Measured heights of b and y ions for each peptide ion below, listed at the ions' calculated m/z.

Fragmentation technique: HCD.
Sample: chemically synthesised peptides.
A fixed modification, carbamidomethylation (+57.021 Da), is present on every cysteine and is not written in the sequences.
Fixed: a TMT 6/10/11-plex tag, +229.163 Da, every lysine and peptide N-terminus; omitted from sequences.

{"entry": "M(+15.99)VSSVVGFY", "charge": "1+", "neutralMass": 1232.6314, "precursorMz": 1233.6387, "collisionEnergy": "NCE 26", "peaks": [[377.206,14,"b1"],[476.274,17,"b2"],[563.306,14,"b3"],[650.338,22,"b4"],[749.406,71,"b5"],[848.475,100,"b6"],[905.496,37,"b7"],[1052.565,68,"b8"]]}

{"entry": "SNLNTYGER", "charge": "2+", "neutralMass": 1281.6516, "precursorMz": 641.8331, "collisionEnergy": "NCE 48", "peaks": [[175.119,100,"y1"],[304.162,5,"y2"],[317.202,31,"b1"],[361.183,10,"y3"],[431.245,81,"b2"],[524.246,14,"y4"],[544.329,44,"b3"],[625.294,8,"y5"],[658.372,47,"b4"],[739.337,6,"y6"],[759.420,13,"b5"],[852.421,4,"y7"],[922.483,2,"b6"],[966.464,3,"y8"],[979.505,1,"b7"]]}

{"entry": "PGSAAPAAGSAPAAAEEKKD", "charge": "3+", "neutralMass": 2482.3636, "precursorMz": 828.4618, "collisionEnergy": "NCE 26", "peaks": [[384.244,13,"b2"],[424.784,35,"y3++"],[471.276,10,"b3"],[489.305,35,"y4++"],[491.303,13,"y2"],[542.314,25,"b4"],[553.827,10,"y5++"],[589.345,17,"y6++"],[613.351,100,"b5"],[624.864,12,"y7++"],[708.909,93,"y9++"],[744.427,17,"y10++"],[781.441,17,"b7"],[816.454,24,"y12++"],[852.478,24,"b8"],[936.017,79,"y15++"],[971.536,25,"y16++"],[977.603,13,"y4"],[996.531,13,"b10"],[1007.055,14,"y17++"],[1067.568,39,"b11"],[1106.646,8,"y5"],[1164.621,69,"b12"],[1177.683,14,"y6"],[1416.810,24,"y9"]]}

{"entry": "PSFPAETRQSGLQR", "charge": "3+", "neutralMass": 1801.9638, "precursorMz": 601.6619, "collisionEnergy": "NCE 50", "peaks": [[175.119,100,"y1"],[303.178,11,"y2"],[327.223,3,"b1"],[414.255,82,"b2"],[422.741,2,"y7++"],[473.283,18,"y4"],[558.306,3,"b8++"],[560.315,26,"y5"],[561.323,85,"b3"],[573.305,1,"y10++"],[621.831,3,"y11++"],[658.376,8,"b4"],[688.374,20,"y6"],[694.362,2,"b11++"],[729.413,15,"b5"],[858.456,9,"b6"],[959.504,3,"b7"],[1145.602,1,"y10"],[1243.663,2,"b9"]]}

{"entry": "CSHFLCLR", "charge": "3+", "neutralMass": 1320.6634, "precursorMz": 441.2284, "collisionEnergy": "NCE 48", "peaks": [[175.119,69,"y1"],[288.203,13,"y2"],[307.650,10,"b3++"],[390.201,100,"b1"],[448.234,27,"y3"],[477.233,54,"b2"],[561.318,24,"y4"],[614.292,13,"b3"],[708.386,12,"y5"]]}

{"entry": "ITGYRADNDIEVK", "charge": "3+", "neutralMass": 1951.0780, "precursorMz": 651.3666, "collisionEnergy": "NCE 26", "peaks": [[343.254,8,"b1"],[376.276,13,"y1"],[410.748,5,"b5++"],[446.266,2,"b6++"],[475.344,13,"y2"],[503.780,73,"b7++"],[560.801,5,"b8++"],[604.387,12,"y3"],[618.315,100,"b9++"],[674.857,5,"b10++"],[717.471,30,"y4"],[739.378,9,"b11++"],[788.912,2,"b12++"],[805.423,8,"y12++"],[946.541,9,"y6"]]}

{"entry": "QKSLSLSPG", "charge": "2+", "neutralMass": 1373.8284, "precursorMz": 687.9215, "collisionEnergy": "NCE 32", "peaks": [[173.092,34,"y2"],[260.124,10,"y3"],[358.229,3,"b1"],[458.305,9,"b4++"],[501.821,32,"b5++"],[558.363,46,"b6++"],[601.879,100,"b7++"],[650.405,1,"b8++"],[715.487,3,"b2"],[802.519,3,"b3"],[915.603,6,"b4"],[1002.635,12,"b5"],[1017.614,3,"y8"],[1115.719,11,"b6"],[1202.751,22,"b7"]]}

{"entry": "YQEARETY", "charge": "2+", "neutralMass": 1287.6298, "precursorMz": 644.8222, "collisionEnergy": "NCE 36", "peaks": [[182.081,32,"y1"],[283.129,18,"y2"],[393.234,27,"b1"],[439.240,32,"b5++"],[503.761,11,"b6++"],[521.292,38,"b2"],[554.285,16,"b7++"],[639.310,62,"y5"],[650.335,100,"b3"],[721.372,37,"b4"],[768.352,14,"y6"],[896.411,36,"y7"]]}

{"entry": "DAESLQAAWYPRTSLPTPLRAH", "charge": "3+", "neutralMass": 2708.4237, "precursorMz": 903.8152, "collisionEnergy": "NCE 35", "peaks": [[156.077,100,"y1"],[227.114,21,"y2"],[345.197,68,"b1"],[416.234,11,"b2"],[545.277,26,"b3"],[593.352,11,"y5"],[632.309,26,"b4"],[673.389,16,"y12++"],[745.393,26,"b5"],[791.452,26,"y7"],[809.415,5,"b12++"],[873.452,26,"b6"],[883.478,11,"y15++"],[918.997,11,"y16++"],[944.489,26,"b7"],[959.997,21,"b15++"],[983.026,11,"y17++"],[991.568,11,"y9"],[1015.526,63,"b8"],[1039.568,5,"y18++"],[1059.047,26,"b17++"],[1083.084,21,"y19++"],[1092.616,16,"y10"],[1147.606,16,"y20++"],[1164.115,11,"b19++"],[1183.124,26,"y21++"],[1201.605,11,"b9"],[1277.684,42,"b21++"],[1364.668,11,"b10"]]}

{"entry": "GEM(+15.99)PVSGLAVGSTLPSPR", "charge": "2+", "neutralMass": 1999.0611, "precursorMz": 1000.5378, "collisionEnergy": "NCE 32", "peaks": [[175.119,16,"y1"],[272.172,12,"y2"],[287.192,18,"b1"],[359.204,6,"y3"],[416.234,100,"b2"],[456.257,47,"y4"],[457.259,10,"y9++"],[563.270,54,"b3"],[569.341,17,"y5"],[670.388,7,"y6"],[757.420,10,"y7"],[759.391,19,"b5"],[814.442,34,"y8"],[846.423,8,"b6"],[913.510,13,"y9"],[984.547,27,"y10"],[1016.528,12,"b8"],[1087.566,14,"b9"],[1154.653,21,"y12"],[1241.685,28,"y13"],[1437.806,38,"y15"]]}

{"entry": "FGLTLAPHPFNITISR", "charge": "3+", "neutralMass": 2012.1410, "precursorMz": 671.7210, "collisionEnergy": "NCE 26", "peaks": [[175.119,5,"y1"],[262.151,1,"y2"],[375.235,1,"y3"],[377.239,2,"b1"],[474.269,29,"y8++"],[476.283,5,"y4"],[533.816,62,"b8++"],[542.799,5,"y9++"],[547.344,3,"b3"],[582.342,2,"b9++"],[589.367,4,"y5"],[591.325,37,"y10++"],[626.844,6,"y11++"],[648.392,14,"b4"],[655.877,4,"b10++"],[703.410,10,"y6"],[712.898,3,"b11++"],[733.909,1,"y13++"],[761.476,20,"b5"],[769.440,4,"b12++"],[818.962,3,"y15++"],[819.964,2,"b13++"],[832.513,77,"b6"],[850.478,8,"y7"],[876.506,2,"b14++"],[920.022,2,"b15++"],[947.531,100,"y8"],[1066.625,12,"b8"],[1084.590,7,"y9"],[1181.643,11,"y10"]]}

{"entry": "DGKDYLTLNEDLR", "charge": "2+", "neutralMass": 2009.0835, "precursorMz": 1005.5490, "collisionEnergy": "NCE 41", "peaks": [[175.119,30,"y1"],[288.203,100,"y2"],[345.197,9,"b1"],[403.230,6,"y3"],[575.829,5,"b6++"],[626.353,6,"b7++"],[739.916,3,"b9++"],[833.454,7,"y12++"],[860.447,3,"y7"],[861.951,4,"b11++"],[874.503,21,"b4"],[973.531,2,"y8"],[1037.567,4,"b5"],[1136.595,14,"y9"],[1150.651,2,"b6"],[1251.698,2,"b7"]]}